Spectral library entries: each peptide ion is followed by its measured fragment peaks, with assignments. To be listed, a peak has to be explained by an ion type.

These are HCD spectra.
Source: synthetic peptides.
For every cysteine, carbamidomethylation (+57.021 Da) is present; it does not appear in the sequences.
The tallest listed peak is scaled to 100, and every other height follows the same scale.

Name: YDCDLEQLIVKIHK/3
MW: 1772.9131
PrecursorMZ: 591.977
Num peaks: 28
110.071 6 H immonium
129.102 75 y1-18
130.085 7 y1-17
133.043 11 C(cam) immonium
136.076 100 Y immonium
147.113 14 y1
251.103 18 a2
266.161 9 y2-18
279.097 15 b2
284.172 15 y2
389.146 8 int. CDL
391.092 9 int. DCD
397.255 8 y3
525.351 13 y4
554.154 5 b4
610.887 8 y10(2+)
624.417 22 y5
668.406 10 y11(2+)
737.503 18 y6
739.911 7 y12-17(2+)
748.418 19 y12(2+)
796.925 4 y13-18(2+)
805.929 20 y13(2+)
850.583 13 y7
924.336 5 b7
961.614 6 y8-17
978.649 8 y8
1107.688 6 y9
Est. probability: 0.99

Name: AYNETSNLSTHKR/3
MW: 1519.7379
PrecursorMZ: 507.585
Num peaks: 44
110.071 4 H immonium
136.076 100 Y immonium
171.076 3 int. TS-18
175.119 16 y1
189.086 2 int. TS
202.082 5 int. SN
207.112 78 a2
216.098 13 int. NE-28
226.082 7 int. NE-18
235.107 12 b2
244.092 15 int. NE
266.161 3 int. HK
278.113 5 int. YN
303.130 3 int. TSN
303.213 8 y2
314.679 3 y5(2+)
327.129 3 int. NET-18
345.140 4 int. NET
349.150 2 b3
371.222 3 y6(2+)
419.730 2 y7-17(2+)
428.243 5 y7(2+)
440.272 9 y3
454.242 2 int. STHK
463.247 3 y8-17(2+)
471.759 11 y8(2+)
513.276 3 y9-18(2+)
513.774 3 y9-17(2+)
522.282 13 y9(2+)
541.320 13 y4
577.798 6 y10-18(2+)
586.803 5 y10(2+)
610.344 2 y5-18
611.326 3 y5-17
628.351 42 y5
635.312 6 y11-17(2+)
643.825 9 y11(2+)
741.436 14 y6
838.451 3 y7-17
855.478 12 y7
925.485 4 y8-17
942.510 18 y8
1026.539 3 y9-17
1043.558 14 y9
Est. probability: 0.99

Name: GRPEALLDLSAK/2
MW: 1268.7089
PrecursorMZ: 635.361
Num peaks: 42
129.102 25 y1-18
130.086 10 y1-17
147.113 32 y1
197.103 18 b2-17
200.139 6 y2-18
201.123 3 y2-17
214.130 30 b2
218.150 31 y2
229.118 3 int. LD
287.172 3 y3-18
298.139 4 int. PEA
305.182 28 y3
369.221 3 b7(2+)
400.253 4 y4-18
411.226 2 int. PEAL
418.266 77 y4
426.733 13 b8(2+)
440.226 9 b4
483.272 9 b9(2+)
511.263 4 b5
517.784 12 b10-18(2+)
526.793 10 b10(2+)
528.800 17 y10(2+)
533.297 10 y5
553.306 4 b11-18(2+)
562.307 2 b11(2+)
606.850 4 y11(2+)
624.351 14 b6
626.359 44 parent-18(2+)
639.334 4 int. PEALLD
646.377 5 y6
737.434 14 b7
759.461 3 y7
830.503 8 y8
852.457 100 b8
965.539 23 b9
1024.580 3 a10
1034.564 9 b10-18
1052.573 26 b10
1056.589 35 y10
1095.617 8 a11
1123.611 36 b11
Est. probability: 0.99

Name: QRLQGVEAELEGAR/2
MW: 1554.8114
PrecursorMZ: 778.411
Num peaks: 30
101.070 15 a1
102.054 12 E immonium
112.086 17 R-17 immonium
158.091 32 y1-17
175.119 100 y1
201.086 15 int. EA
243.133 13 int. EL
268.138 39 b2-17
285.165 25 b2
286.149 14 y3-17
303.177 43 y3
415.190 12 y4-17
526.310 12 b4
545.304 26 y5
674.346 16 y6
714.370 27 y13(2+)
745.384 27 y7
769.412 51 parent-18(2+)
769.907 73 parent-17(2+)
811.444 16 b7
874.414 22 y8
882.462 12 b8
983.526 18 a9
1011.517 33 b9
1030.513 35 y10
1124.613 11 b10
1141.553 16 y11-17
1158.566 22 y11
1253.645 21 b11
1271.674 26 y12
Est. probability: 0.99

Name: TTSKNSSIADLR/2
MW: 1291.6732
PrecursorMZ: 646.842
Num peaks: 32
158.092 3 y1-17
175.106 7 a2
175.121 14 y1
185.092 10 b2-18
198.123 7 int. SK-18
201.123 2 int. SI
202.083 2 int. NS
203.102 6 b2
216.134 25 int. SK
271.173 4 y2-17
272.124 5 b3-18
288.202 100 y2
317.181 1 int. TSK
330.176 3 int. SKN
403.229 3 y3
474.268 5 y4
502.281 3 y9(2+)
515.247 3 b5-17
532.270 3 b5
537.280 2 y10-17(2+)
545.797 3 y10(2+)
587.348 5 y5
674.383 14 y6
743.404 2 y7-18
761.414 29 y7
857.443 3 y8-18
858.430 8 y8-17
875.458 46 y8
1003.555 7 y9
1072.571 1 y10-18
1073.560 2 y10-17
1090.583 14 y10
Est. probability: 0.99